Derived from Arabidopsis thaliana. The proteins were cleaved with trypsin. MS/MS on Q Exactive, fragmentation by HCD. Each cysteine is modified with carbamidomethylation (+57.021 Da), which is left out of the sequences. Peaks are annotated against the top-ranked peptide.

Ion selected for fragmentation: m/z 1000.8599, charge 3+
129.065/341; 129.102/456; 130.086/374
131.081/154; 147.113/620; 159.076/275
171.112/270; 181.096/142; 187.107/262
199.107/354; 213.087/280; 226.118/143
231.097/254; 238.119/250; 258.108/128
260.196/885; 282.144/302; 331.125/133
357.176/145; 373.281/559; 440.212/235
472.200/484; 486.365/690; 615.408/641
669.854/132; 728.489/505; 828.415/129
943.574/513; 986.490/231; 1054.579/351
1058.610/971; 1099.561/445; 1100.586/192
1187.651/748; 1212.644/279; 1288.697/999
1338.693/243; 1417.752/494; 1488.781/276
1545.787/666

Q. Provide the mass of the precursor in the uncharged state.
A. (m/z − 1.00728) × 3 = 2999.558 Da.

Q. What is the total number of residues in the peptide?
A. It has 29 residues.

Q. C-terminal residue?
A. Lysine [K].

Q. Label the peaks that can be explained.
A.
| m/z | ion |
|---|---|
| 129.065 | GA internal |
| 129.102 | y1-H2O+ |
| 130.086 | y1-NH3+ |
| 131.081 | a2+ |
| 147.113 | y1+ |
| 159.076 | b2+ |
| 171.112 | LG internal |
| 181.096 | PT-H2O internal |
| 187.107 | SV internal |
| 199.107 | PT internal |
| 213.087 | ET-H2O internal |
| 231.097 | ET internal |
| 238.119 | b3-H2O+ |
| 258.108 | GAE internal |
| 260.196 | y2+ |
| 331.125 | DSQ internal |
| 357.176 | b4+ |
| 373.281 | y3+ |
| 440.212 | b5-H2O+ |
| 472.200 | PTTGD internal |
| 486.365 | y4+ |
| 615.408 | y5+ |
| 669.854 | b14-H2O++ |
| 728.489 | y6+ |
| 943.574 | y8+ |
| 986.490 | b10+ |
| 1058.610 | y9+ |
| 1099.561 | b11+ |
| 1187.651 | y10+ |
| 1212.644 | b12+ |
| 1288.697 | y11+ |
| 1338.693 | b14-H2O+ |
| 1417.752 | y12+ |
| 1488.781 | y13+ |
| 1545.787 | y14+ |

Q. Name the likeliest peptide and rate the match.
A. ASPTTGDIKDILGSVGAETEDSQIELLLK [99%]